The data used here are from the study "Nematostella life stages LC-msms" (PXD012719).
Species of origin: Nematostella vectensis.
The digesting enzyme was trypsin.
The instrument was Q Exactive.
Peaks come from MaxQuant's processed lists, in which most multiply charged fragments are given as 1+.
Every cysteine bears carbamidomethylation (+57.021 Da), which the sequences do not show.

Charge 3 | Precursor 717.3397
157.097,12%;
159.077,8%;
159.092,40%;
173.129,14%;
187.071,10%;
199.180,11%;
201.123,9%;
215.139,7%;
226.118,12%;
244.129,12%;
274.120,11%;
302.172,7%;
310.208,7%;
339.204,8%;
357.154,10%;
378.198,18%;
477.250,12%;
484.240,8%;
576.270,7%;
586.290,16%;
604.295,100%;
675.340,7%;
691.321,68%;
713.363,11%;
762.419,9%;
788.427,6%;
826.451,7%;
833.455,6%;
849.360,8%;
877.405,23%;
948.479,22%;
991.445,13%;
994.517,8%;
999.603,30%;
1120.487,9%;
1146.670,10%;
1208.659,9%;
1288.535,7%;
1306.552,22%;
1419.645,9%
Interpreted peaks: [(378.198, "y(4)"), (604.295, "y(6) +PE"), (691.321, "y(7) +S"), (877.405, "y(8) +W"), (991.445, "y(9) +N"), (1120.487, "y(10) +E"), (1306.552, "y(12) +GE"), (1419.645, "y(13) +L"), (157.097, "b(2) +GV"), (244.129, "b(3) +S"), (586.290, "y(6)-H2O"), (1288.535, "y(12)-H2O"), (226.118, "b(3)-H2O"), (339.204, "b(4)-H2O"), (713.363, "b(7)-H2O"), (826.451, "b(8)-H2O"), (159.077, "int. GE-CO"), (173.129, "int. SI-CO"), (187.071, "int. GE"), (201.123, "int. SI"), (215.139, "int. IT"), (274.120, "int. SW"), (302.172, "int. SIT"), (159.092, "imm W")]
First choice: GVSITSWLGEENWSPESGSK 0.99
PTMs: none
Share of listed intensity explained: 73%
Bond coverage: 10 of 19
Protein: phosphoenolpyruvate carboxykinase (GTP) (NEMVEDRAFT_v1g103590, A7S418)
Taxon: Nematostella vectensis